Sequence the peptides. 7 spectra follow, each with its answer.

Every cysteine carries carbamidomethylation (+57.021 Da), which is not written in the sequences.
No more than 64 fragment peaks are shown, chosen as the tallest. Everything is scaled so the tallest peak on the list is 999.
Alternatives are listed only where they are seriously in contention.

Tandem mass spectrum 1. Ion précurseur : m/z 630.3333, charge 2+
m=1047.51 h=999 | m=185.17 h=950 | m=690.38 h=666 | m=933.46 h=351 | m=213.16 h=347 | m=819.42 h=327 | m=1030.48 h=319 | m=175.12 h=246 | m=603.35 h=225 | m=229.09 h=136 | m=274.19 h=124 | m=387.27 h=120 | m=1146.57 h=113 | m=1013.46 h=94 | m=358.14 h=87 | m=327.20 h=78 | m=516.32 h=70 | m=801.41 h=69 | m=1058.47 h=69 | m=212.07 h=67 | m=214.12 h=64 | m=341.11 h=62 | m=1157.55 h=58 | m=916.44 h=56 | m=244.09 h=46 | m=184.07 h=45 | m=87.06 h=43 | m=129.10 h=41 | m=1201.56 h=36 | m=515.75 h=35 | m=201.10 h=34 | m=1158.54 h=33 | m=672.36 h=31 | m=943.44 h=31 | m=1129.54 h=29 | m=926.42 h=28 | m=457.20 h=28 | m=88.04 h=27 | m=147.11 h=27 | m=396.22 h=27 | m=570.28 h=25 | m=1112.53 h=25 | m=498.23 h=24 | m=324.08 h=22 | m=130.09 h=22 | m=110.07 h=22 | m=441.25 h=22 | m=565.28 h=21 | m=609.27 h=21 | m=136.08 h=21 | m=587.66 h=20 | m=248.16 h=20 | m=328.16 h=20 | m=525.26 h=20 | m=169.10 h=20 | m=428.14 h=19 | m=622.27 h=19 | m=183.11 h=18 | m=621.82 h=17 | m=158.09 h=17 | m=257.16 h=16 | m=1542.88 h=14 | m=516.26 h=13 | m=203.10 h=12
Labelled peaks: 1047.51 -> y9 | 185.17 -> a2 | 690.38 -> y6 | 933.46 -> y8 | 213.16 -> b2 | 819.42 -> y7 | 1030.48 -> y9-NH3 | 175.12 -> y1 | 603.35 -> y5 | 229.09 -> int. NN | 274.19 -> y2 | 387.27 -> y3 | 1146.57 -> y10 | 358.14 -> int. NNE | 327.20 -> b3 | 516.32 -> y4 | 801.41 -> y7-H2O | 214.12 -> int. VN | 916.44 -> y8-NH3 | 244.09 -> int. NE | 87.06 -> imm. N | 515.75 -> y9-NH3 2+ | 201.10 -> int. NN-CO | 1129.54 -> y10-NH3 | 457.20 -> int. VNNE | 570.28 -> b5 | 441.25 -> b4 | 565.28 -> y10-NH3 2+ | 328.16 -> int. VNN | 621.82 -> parent-NH3 2+ | 158.09 -> y1-NH3 | 257.16 -> y2-NH3
Best match: IVNNESSEIVR - 99%
Mods: none; Mass error: +0.3 ppm; Share of listed intensity explained: 85%

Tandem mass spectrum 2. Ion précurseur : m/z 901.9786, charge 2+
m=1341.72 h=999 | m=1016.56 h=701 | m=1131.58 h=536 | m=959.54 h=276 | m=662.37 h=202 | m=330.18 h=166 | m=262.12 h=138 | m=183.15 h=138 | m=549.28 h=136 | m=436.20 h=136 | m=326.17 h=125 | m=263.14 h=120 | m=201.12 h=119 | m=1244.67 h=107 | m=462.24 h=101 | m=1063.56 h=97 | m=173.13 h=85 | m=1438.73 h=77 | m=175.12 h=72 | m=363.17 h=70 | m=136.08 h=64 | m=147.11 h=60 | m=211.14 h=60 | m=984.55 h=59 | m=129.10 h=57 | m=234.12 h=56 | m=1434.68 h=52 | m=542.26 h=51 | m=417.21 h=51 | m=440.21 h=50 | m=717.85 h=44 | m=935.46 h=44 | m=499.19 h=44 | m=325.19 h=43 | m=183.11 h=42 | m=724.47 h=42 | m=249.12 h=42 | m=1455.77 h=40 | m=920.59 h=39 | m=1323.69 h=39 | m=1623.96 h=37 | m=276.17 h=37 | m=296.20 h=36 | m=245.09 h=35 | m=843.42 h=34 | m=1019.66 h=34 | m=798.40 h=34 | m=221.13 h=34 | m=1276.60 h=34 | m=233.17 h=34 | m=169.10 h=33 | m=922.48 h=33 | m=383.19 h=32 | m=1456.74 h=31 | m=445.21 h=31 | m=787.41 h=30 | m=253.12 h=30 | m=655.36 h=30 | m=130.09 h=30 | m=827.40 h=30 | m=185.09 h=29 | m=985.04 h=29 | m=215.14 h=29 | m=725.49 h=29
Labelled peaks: 1341.72 -> y12 | 1016.56 -> y9 | 1131.58 -> y10 | 959.54 -> y8 | 662.37 -> y5 | 330.18 -> b3-H2O | 262.12 -> int. FN | 183.15 -> int. PI-CO | 549.28 -> y4 | 436.20 -> y3 | 326.17 -> int. PID | 201.12 -> b2 | 1244.67 -> y11 | 462.24 -> b4 | 173.13 -> a2 | 1438.73 -> y13-NH3 | 175.12 -> y1 | 363.17 -> int. TFN | 211.14 -> int. PI | 234.12 -> int. FN-CO | 542.26 -> b5-NH3 | 440.21 -> int. NPID | 325.19 -> int. NPI | 183.11 -> b2-H2O | 249.12 -> int. TF | 1455.77 -> y13 | 276.17 -> y2 | 221.13 -> int. TF-CO | 383.19 -> int. PIDG | 445.21 -> b4-NH3 | 185.09 -> int. PS
Best match: VTFNPIDGPSIIICTR - 99%
Mods: only the fixed ones; Mass error: +1.7 ppm; Share of listed intensity explained: 77%

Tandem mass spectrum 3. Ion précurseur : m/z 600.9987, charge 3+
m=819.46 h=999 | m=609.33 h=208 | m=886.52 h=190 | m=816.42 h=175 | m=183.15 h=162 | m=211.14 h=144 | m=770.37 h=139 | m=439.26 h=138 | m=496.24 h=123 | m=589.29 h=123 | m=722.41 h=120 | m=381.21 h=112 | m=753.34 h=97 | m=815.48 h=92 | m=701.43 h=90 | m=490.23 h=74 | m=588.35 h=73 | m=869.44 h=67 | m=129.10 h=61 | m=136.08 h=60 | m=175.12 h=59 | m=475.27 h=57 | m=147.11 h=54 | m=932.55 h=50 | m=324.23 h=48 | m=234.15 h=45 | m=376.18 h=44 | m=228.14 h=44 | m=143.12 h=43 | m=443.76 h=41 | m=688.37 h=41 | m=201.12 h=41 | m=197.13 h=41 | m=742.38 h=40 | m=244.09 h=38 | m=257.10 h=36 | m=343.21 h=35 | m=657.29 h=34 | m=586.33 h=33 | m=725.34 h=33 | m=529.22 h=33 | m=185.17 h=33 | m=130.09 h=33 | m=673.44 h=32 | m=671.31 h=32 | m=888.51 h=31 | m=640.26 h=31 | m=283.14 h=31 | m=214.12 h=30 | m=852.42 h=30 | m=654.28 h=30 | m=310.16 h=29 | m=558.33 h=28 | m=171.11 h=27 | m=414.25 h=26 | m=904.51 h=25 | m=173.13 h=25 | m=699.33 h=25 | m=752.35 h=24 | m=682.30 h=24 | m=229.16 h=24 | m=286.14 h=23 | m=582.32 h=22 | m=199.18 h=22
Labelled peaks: 819.46 -> y7 | 609.33 -> y5 | 183.15 -> int. IP-CO | 211.14 -> int. IP | 770.37 -> b8 | 439.26 -> int. PLID | 496.24 -> y4 | 722.41 -> y6 | 381.21 -> y3 | 753.34 -> b8-NH3 | 869.44 -> b9 | 129.10 -> y1-H2O | 147.11 -> y1 | 932.55 -> y8 | 324.23 -> int. IPL | 234.15 -> y2 | 143.12 -> int. AV-CO | 742.38 -> a8 | 244.09 -> int. NE | 657.29 -> b7 | 586.33 -> int. PLIDF | 130.09 -> y1-NH3 | 640.26 -> b7-NH3 | 214.12 -> int. VN | 852.42 -> b9-NH3 | 171.11 -> int. AV | 752.35 -> b8-H2O | 286.14 -> int. DGL
Best match: AAVNEDGLVIPLIDFSK - 99%
Mods: none; Mass error: +4.1 ppm; Share of listed intensity explained: 62%

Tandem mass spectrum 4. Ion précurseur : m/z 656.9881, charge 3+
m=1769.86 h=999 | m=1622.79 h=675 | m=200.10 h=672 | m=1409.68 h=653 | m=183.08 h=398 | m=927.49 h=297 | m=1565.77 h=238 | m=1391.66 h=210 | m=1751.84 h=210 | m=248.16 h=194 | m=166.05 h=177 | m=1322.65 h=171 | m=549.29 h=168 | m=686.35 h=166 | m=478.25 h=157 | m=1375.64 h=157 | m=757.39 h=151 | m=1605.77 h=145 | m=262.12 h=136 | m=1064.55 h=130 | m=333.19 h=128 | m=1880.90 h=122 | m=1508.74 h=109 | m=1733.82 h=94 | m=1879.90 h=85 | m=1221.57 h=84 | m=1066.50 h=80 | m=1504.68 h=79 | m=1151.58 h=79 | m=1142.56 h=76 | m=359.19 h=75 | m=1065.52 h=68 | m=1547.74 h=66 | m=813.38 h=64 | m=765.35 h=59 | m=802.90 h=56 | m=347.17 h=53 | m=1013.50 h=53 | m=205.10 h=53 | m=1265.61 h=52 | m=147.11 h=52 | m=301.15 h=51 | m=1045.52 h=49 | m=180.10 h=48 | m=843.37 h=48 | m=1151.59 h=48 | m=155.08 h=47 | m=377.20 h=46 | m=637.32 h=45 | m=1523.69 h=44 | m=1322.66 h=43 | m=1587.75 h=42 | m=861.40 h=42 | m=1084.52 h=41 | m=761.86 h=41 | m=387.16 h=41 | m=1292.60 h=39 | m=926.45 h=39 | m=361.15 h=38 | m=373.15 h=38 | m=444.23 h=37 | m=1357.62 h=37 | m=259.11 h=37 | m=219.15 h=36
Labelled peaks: 1769.86 -> y18 | 1622.79 -> y17 | 200.10 -> b2 | 1409.68 -> y14 | 183.08 -> b2-NH3 | 927.49 -> y9 | 1565.77 -> y16 | 1391.66 -> y14-H2O | 1751.84 -> y18-H2O | 248.16 -> y2 | 1322.65 -> y13 | 549.29 -> y5 | 686.35 -> y6 | 478.25 -> y4 | 757.39 -> y7 | 1605.77 -> y17-NH3 | 262.12 -> int. FGG | 1064.55 -> y10 | 1880.90 -> y19-NH3 | 1508.74 -> y15 | 1879.90 -> y19-H2O | 1151.58 -> y11 | 359.19 -> y3-H2O | 802.90 -> y17-H2O 2+ | 347.17 -> b3 | 205.10 -> int. FG | 1265.61 -> y12 | 147.11 -> y1 | 301.15 -> int. GGVS | 180.10 -> y3-H2O 2+ | 377.20 -> y3 | 861.40 -> b18 2+ | 387.16 -> b4-NH3 | 259.11 -> int. SGN
Best match: AQFGGVSGNSHGLAHATETK - 99%
Mods: none; Mass error: -1.3 ppm; Share of listed intensity explained: 78%

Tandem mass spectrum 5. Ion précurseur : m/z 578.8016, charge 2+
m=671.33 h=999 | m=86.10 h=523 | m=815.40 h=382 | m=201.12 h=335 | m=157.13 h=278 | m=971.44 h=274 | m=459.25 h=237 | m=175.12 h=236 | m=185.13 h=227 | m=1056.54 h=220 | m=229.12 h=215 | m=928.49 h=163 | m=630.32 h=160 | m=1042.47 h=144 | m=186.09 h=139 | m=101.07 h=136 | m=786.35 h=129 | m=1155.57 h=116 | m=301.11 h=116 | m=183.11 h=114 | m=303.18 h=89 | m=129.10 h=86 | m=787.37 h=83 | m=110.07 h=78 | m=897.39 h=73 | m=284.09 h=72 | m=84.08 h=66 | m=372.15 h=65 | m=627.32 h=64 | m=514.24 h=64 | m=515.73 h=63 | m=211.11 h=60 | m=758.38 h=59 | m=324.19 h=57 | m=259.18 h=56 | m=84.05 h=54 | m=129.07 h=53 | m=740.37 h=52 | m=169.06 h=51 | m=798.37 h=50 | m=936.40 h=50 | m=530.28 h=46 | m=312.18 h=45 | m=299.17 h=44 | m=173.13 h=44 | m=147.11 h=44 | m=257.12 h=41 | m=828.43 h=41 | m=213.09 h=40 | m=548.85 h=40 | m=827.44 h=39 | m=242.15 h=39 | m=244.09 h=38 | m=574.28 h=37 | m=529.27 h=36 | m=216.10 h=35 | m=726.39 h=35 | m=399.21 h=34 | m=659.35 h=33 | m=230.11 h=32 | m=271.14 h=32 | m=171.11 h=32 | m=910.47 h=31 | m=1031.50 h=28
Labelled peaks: 86.10 -> imm. L/I | 815.40 -> y7 | 201.12 -> a2 | 175.12 -> y1 | 229.12 -> b2 | 928.49 -> y8 | 630.32 -> y5 | 101.07 -> imm. Q | 303.18 -> y2 | 211.11 -> b2-H2O | 758.38 -> y6 | 324.19 -> b3-H2O | 84.05 -> imm. E-H2O | 740.37 -> y6-H2O | 798.37 -> y7-NH3 | 299.17 -> int. IGQ | 529.27 -> y4 | 910.47 -> y8-H2O
Best match: EVIGQTPEQR - 99%
Mods: none; Mass error: +0.2 ppm; Share of listed intensity explained: 36%

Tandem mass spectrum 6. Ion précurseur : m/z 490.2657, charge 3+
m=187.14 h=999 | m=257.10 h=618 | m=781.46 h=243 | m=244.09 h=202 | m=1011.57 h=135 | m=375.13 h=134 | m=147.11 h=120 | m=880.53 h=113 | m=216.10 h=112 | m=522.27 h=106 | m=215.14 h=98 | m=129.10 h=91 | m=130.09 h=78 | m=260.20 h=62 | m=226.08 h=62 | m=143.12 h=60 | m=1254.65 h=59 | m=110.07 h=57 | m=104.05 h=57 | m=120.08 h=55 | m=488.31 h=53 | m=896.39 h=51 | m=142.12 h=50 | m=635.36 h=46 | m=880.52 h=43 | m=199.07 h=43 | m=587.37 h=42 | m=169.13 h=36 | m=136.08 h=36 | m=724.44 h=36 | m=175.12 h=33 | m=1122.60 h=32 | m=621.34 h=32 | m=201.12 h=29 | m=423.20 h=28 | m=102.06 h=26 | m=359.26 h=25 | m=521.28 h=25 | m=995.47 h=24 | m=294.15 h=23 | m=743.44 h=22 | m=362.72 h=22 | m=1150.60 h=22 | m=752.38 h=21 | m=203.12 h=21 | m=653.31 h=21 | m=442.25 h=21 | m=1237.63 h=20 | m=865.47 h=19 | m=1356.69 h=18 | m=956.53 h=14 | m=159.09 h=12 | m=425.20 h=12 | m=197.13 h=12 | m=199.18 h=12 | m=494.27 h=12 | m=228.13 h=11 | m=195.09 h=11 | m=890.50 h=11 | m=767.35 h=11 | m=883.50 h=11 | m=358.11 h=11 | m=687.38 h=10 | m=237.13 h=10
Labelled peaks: 187.14 -> a2 | 781.46 -> y7 | 244.09 -> int. NE | 1011.57 -> y9 | 375.13 -> int. NEM | 147.11 -> y1 | 216.10 -> int. NE-CO | 215.14 -> b2 | 129.10 -> y1-H2O | 130.09 -> y1-NH3 | 260.20 -> y2 | 226.08 -> int. NE-H2O | 1254.65 -> y11 | 110.07 -> imm. H | 104.05 -> imm. M | 488.31 -> y4 | 880.52 -> y8 | 587.37 -> y5 | 724.44 -> y6 | 1122.60 -> y10-H2O | 423.20 -> int. GHVE | 102.06 -> imm. E | 359.26 -> y3 | 294.15 -> int. VGH | 362.72 -> y6 2+ | 1237.63 -> y11-NH3 | 425.20 -> int. MVGH | 197.13 -> b2-H2O | 228.13 -> int. IN | 195.09 -> int. GH | 237.13 -> int. HV
Best match: TINEMVGHVEVLK - 99%
Mods: none; Mass error: -0.2 ppm; Share of listed intensity explained: 64%

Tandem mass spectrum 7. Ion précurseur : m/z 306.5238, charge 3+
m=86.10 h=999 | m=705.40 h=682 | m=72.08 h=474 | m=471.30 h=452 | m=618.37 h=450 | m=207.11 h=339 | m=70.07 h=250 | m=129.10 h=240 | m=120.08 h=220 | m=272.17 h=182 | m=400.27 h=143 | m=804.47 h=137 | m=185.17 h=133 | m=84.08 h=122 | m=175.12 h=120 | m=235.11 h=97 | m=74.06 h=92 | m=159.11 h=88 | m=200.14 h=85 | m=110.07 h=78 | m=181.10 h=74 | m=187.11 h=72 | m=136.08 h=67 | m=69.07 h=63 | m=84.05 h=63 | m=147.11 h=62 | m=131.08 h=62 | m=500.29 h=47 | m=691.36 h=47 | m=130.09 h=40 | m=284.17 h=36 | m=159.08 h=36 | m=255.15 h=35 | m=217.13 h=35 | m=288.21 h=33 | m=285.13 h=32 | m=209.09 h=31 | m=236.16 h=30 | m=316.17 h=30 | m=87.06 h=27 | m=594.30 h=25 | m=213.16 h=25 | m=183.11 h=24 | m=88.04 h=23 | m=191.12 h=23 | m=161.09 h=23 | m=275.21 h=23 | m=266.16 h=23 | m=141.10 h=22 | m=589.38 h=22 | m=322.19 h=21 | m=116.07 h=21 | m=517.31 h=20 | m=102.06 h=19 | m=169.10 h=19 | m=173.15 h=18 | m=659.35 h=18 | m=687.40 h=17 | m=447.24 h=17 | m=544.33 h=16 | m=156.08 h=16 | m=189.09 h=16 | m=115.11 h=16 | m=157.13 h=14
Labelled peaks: 86.10 -> imm. L/I | 705.40 -> y6 | 72.08 -> imm. V | 471.30 -> y4 | 618.37 -> y5 | 207.11 -> int. SF-CO | 70.07 -> imm. P | 120.08 -> imm. F | 272.17 -> y2 | 400.27 -> y3 | 804.47 -> y7 | 185.17 -> a2 | 84.08 -> imm. K-NH3 | 175.12 -> y1 | 235.11 -> int. SF | 159.11 -> int. VS-CO | 200.14 -> int. AK | 187.11 -> int. VS | 500.29 -> b5-H2O | 255.15 -> y2-NH3 | 236.16 -> y4 2+ | 213.16 -> b2 | 169.10 -> int. VS-H2O | 687.40 -> y6-H2O
Best match: IVSFAKPR - 99%
Mods: none; Mass error: +0.1 ppm; Share of listed intensity explained: 77%

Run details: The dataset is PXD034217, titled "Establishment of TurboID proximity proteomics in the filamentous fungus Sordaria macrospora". This sample is of Sordaria macrospora origin. Mycelium ground in liquid nitrogen, lysed, SDS-denatured; biotinylated proteins enriched on Strep-Tactin Sepharose, short SDS-PAGE, in-gel trypsin digest, C18 StageTips; nanoLC C18 50 cm, Q Exactive HF, HCD, label-free quantification (MaxQuant). Proteins were cut into peptides with trypsin. Measured on Q Exactive HF. Processing: isotope clusters collapsed and converted to charge 1; other peaks left as measured.